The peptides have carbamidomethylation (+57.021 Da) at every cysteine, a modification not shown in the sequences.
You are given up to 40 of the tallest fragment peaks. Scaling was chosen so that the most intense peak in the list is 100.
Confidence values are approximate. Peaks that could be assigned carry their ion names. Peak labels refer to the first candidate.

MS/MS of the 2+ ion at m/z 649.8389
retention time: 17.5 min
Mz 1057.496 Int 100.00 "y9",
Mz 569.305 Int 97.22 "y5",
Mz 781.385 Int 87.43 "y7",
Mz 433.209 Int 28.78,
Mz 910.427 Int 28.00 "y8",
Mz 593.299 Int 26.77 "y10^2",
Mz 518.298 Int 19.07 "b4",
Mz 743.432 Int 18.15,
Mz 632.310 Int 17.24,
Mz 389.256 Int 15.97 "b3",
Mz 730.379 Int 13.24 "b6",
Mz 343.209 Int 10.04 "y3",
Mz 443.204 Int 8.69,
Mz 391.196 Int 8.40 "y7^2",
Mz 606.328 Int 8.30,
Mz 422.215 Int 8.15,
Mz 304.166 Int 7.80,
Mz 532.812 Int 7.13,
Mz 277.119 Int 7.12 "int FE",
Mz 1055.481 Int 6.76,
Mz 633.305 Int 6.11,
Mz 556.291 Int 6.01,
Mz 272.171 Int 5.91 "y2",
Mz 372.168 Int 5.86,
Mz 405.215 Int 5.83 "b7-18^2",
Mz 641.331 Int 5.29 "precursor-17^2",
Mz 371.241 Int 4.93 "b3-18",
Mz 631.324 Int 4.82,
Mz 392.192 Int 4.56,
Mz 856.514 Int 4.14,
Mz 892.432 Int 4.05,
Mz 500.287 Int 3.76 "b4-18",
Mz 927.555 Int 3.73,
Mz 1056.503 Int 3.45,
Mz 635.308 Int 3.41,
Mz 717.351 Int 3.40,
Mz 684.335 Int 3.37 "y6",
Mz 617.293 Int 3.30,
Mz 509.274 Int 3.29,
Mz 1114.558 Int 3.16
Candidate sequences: {"LKFEPDPEAPR": "confident"}
Molecular formula: C59H91N15O18; Precursor mass error: -2.6 ppm; Backbone bonds with an ion: 8 of 10; Protein: DNA-binding response regulator (MXAN_1349, Q1DCL7); Taxon: Myxococcus xanthus; Residues whose order the peaks leave open: P7-E8, P10-R11

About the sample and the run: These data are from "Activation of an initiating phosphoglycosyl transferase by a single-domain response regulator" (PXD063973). The sample was sourced from Myxococcus xanthus DK 1622. Cells grown exponentially in 1% CTT broth; whole-cell SLS lysis, trypsin digest and DIA, or biotin labelling, streptavidin pull-down and on-bead digest with DDA; nanoLC C18, Orbitrap Exploris 480, HCD. Protease: trypsin. MS/MS on Orbitrap Exploris 480, fragmentation by HCD.